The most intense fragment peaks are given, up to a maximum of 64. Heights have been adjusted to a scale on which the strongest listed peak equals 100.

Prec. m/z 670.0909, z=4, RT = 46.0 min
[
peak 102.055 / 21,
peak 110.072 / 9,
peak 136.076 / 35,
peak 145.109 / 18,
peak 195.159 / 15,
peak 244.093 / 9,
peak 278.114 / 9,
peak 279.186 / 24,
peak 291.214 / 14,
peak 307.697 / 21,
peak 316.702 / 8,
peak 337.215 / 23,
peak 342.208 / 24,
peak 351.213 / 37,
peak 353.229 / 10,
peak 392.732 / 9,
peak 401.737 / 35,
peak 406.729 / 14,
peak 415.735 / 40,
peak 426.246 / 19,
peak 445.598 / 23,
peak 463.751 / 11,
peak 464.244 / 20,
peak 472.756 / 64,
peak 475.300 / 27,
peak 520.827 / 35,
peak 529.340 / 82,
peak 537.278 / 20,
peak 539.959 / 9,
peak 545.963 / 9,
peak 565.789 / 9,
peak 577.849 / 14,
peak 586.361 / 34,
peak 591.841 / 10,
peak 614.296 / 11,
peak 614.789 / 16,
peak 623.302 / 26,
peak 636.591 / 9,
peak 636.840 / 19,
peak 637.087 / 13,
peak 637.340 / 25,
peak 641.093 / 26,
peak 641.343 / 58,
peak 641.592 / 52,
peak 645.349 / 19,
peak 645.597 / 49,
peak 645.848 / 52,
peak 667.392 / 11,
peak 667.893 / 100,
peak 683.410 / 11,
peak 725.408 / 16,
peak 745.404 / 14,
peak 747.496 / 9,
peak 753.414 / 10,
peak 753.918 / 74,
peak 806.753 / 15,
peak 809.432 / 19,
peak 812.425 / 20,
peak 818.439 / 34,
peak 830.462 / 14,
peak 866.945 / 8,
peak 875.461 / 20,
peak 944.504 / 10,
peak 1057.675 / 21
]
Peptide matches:
* (itraq4)-K(itraq4)AS(ph)GSENEGDYNPGRK(itraq4)PSK(itraq4): low, 50%
* (itraq4)-K(itraq4)ASGS(ph)ENEGDYNPGRK(itraq4)PSK(itraq4): low, 45%
Too few site-determining ions to place the modification firmly.
Protein match: DNA topoisomerase 2-beta (Top2b, Q64511)
Protein positions: 1535-1553
Precursor neutral mass: 2676.334 Da
Fragment annotation (best match): 667.89 is y9++, 529.34 is y7++, 753.92 is y11++, 472.76 is b7-H3PO4++, 645.85 is precursor-H3PO4++++ M+1, 645.60 is precursor-H3PO4++++, 415.74 is b6-H3PO4++, 351.21 is b5-H3PO4++, 136.08 is imm Y, 520.83 is y7-NH3++, 586.36 is y8++, 818.44 is y12++, 475.30 is y3, 623.30 is b10-H3PO4++, 279.19 is b3-H3PO4++, 445.60 is y9+++, 307.70 is b4-H3PO4++, 1057.68 is y7, 102.06 is imm E, 537.28 is b8-H3PO4++, 875.46 is y13++, 809.43 is y12-H2O++, 145.11 is cleaved tag, 725.41 is y10++, 830.46 is b6-H3PO4, 291.21 is y1, 577.85 is y8-NH3++, 745.40 is y11-NH3++, 353.23 is y7+++, 944.50 is b7-H3PO4, 747.50 is y4, 545.96 is y12+++, 244.09 is EN internal, 278.11 is YN internal, 565.79 is b9-H3PO4++, 866.95 is y13-NH3++

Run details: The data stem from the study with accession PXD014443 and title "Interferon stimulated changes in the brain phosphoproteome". Organism: Mus musculus. Recorded for this sample: material: primary astrocytes; extract: singly phosphorylated peptides; fraction: 2. Proteins were cut into peptides with trypsin. These spectra were measured on Q Exactive.